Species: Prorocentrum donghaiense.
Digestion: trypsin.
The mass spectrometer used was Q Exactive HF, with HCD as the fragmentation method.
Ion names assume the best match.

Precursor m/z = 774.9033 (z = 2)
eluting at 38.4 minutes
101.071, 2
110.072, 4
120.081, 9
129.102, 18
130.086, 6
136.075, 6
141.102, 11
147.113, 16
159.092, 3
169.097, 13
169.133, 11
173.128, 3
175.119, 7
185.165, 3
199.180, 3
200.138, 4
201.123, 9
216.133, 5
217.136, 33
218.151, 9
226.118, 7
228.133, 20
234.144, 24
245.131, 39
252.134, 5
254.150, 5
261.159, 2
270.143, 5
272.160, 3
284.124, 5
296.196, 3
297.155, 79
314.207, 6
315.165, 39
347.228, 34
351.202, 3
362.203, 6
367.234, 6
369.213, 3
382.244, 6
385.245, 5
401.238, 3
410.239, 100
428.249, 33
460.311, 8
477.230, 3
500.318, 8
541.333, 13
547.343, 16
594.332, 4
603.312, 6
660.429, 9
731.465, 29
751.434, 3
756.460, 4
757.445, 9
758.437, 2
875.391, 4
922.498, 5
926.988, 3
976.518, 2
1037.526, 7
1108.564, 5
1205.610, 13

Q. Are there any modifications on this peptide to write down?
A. No, none.

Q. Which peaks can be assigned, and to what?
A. y1 +K 147.11; y2 +A 218.15; y7 751.43; y9 +GN 922.50; y10 +D 1037.53; y11 +A 1108.56; y12 +P 1205.61; y12++ 603.31; b2 +IM 245.13; y1-H2O 129.10; y1-NH3 130.09; y2-H2O 200.14; y2-NH3 201.12; y3-NH3 314.21; y4-NH3 385.25; a2 217.14; internal PAD 284.12; immonium F 120.08

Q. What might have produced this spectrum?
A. IMVPADGNFTTAIAK
Posterior probability: 99%

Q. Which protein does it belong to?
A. Tr-type G domain-containing protein (PCOR1329_LOCUS42664, A0ABN9TWG1, Prorocentrum cordatum), residues 601 to 615; it is shared, with other genes numbering 12.

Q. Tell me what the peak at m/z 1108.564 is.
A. The peak at m/z 1108.564 is y11: the last 11 residues (ADGNFTTAIAK), charge 1+.

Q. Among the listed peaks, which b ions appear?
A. b2.